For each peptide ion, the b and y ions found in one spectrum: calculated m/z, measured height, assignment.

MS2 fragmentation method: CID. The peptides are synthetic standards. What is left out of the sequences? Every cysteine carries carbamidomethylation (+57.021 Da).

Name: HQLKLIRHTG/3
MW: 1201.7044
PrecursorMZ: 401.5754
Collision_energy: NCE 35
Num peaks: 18
177.087 19 y2
254.156 8 b4(2+)
266.125 35 b2
292.169 8 y5(2+)
310.698 35 b5(2+)
314.146 8 y3
348.711 58 y6(2+)
367.240 31 b6(2+)
379.209 19 b3
412.759 8 y7(2+)
445.290 27 b7(2+)
469.301 50 y8(2+)
470.247 31 y4
507.304 31 b4
513.820 100 b8(2+)
533.330 69 y9(2+)
583.331 46 y5
696.415 23 y6

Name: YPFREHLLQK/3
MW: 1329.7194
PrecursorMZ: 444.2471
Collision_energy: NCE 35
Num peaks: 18
147.113 3 y1
261.123 3 b2
275.171 1 y2
319.703 2 y5(2+)
384.224 1 y6(2+)
388.255 6 y3
408.192 2 b3
415.701 15 b6(2+)
462.275 3 y7(2+)
472.243 7 b7(2+)
501.340 8 y4
528.785 8 b8(2+)
535.809 47 y8(2+)
564.293 2 b4
584.335 100 y9(2+)
592.814 18 b9(2+)
638.398 2 y5
830.394 1 b6

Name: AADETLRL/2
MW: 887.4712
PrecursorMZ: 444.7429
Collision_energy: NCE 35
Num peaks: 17
132.102 5 y1
143.081 20 b2
258.108 16 b3
288.203 26 y2
316.192 2 y5(2+)
373.706 24 y6(2+)
379.196 57 b7(2+)
387.151 20 b4
401.287 34 y3
409.224 7 y7(2+)
488.199 13 b5
502.335 52 y4
601.283 12 b6
631.377 24 y5
746.404 100 y6
757.384 40 b7
817.441 3 y7